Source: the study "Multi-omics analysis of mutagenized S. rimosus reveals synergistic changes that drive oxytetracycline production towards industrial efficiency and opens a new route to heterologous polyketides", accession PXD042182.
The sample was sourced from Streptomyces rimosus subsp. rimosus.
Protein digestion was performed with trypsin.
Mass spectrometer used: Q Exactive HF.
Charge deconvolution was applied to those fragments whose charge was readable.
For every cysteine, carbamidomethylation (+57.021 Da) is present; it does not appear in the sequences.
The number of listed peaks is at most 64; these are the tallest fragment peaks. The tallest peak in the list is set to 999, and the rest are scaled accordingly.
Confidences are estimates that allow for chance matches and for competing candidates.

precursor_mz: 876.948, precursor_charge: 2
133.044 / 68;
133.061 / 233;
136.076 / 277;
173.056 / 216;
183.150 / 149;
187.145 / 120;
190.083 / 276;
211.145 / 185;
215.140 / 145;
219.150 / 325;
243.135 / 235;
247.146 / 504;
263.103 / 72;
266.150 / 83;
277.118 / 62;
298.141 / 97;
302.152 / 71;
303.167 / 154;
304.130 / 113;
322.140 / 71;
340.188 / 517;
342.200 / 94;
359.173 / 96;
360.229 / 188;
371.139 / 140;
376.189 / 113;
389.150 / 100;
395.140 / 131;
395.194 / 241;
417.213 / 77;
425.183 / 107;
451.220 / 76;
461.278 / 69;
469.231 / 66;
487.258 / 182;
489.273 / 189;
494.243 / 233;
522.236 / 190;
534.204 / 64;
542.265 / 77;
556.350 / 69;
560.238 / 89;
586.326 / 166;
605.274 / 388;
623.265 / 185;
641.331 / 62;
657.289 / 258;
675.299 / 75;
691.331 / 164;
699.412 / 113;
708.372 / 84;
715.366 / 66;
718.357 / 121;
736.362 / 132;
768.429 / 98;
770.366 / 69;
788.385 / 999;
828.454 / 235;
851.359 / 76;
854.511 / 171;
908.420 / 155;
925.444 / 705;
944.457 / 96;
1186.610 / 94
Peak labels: y1 (133.061); imm(Y) (136.076); y2-NH3 (173.056); y2 (190.083); a2 (219.150); b2 (247.146); int PGF (302.152); y3 (303.167); int GYT-H2O (304.130); int GYT (322.140); int IEP (340.188); int PGFG (359.173); b3 (360.229); int GFGY (425.183); a4 (461.278); int EPLE (469.231); b4 (489.273); int PGFGY (522.236); b5 (586.326); int PLEPGF (641.331); b6 (699.412); b7 (828.454); y9-NH3 (908.420); y9 (925.444); b11 (1186.610)
Potential peptides: {"FVIEPLEPGFGYTLGN": "99%"}
Elemental formula: C84H121N17O24
Cleavages seen: 10 of 15
Observed mass: 1751.881 Da
Termini: one end was not made by the enzyme